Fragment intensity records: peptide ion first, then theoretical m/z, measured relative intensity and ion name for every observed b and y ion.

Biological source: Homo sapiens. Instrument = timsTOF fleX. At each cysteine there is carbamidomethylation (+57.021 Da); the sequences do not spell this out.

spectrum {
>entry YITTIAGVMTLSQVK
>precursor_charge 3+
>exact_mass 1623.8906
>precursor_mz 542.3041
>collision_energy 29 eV
461.272 = 21.7 "y4+"
574.356 = 8.5 "y5+"
663.371 = 48.8 "b6+"
675.404 = 100.0 "y6+"
806.444 = 57.4 "y7+"
819.461 = 56.6 "b8+"
962.534 = 41.9 "y9+"
1033.571 = 47.3 "y10+"
1146.655 = 40.3 "y11+"
}

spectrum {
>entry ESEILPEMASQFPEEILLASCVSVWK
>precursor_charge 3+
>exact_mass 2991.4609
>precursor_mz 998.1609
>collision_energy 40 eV
333.192 = 95.5 "y2+"
432.261 = 48.9 "y3+"
459.209 = 67.8 "b4+"
519.293 = 70.0 "y4+"
572.293 = 100.0 "b5+"
618.361 = 35.5 "y5+"
778.392 = 40.0 "y6+"
798.388 = 70.0 "b7+"
815.929 = 78.9 "y14++"
865.424 = 65.5 "y7+"
889.463 = 77.8 "y15++"
929.428 = 57.7 "b8+"
936.461 = 77.8 "y8+"
953.493 = 87.7 "y16++"
1000.466 = 37.8 "b9+"
1049.545 = 93.3 "y9+"
1087.498 = 60.0 "b10+"
1162.629 = 26.7 "y10+"
1211.095 = 83.3 "y21++"
1267.637 = 58.9 "y22++"
1362.625 = 86.6 "b12+"
1404.755 = 13.3 "y12+"
}

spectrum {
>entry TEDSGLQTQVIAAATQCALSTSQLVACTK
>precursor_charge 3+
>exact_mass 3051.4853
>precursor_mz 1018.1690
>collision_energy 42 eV
231.098 = 68.5 "b2+"
408.191 = 57.6 "y3+"
479.228 = 12.0 "y4+"
578.297 = 100.0 "y5+"
603.262 = 79.3 "b6+"
731.321 = 83.7 "b7+"
783.884 = 79.3 "y14++"
819.439 = 57.6 "y7+"
832.368 = 58.7 "b8+"
834.408 = 73.9 "y15++"
906.471 = 62.0 "y8+"
940.964 = 10.9 "y18++"
960.427 = 78.3 "b9+"
997.506 = 28.3 "y19++"
1007.519 = 40.2 "y9+"
1059.495 = 28.3 "b10+"
1094.551 = 43.5 "y10+"
1172.579 = 34.8 "b11+"
1207.635 = 31.5 "y11+"
1243.616 = 46.7 "b12+"
1438.703 = 46.7 "y13+"
}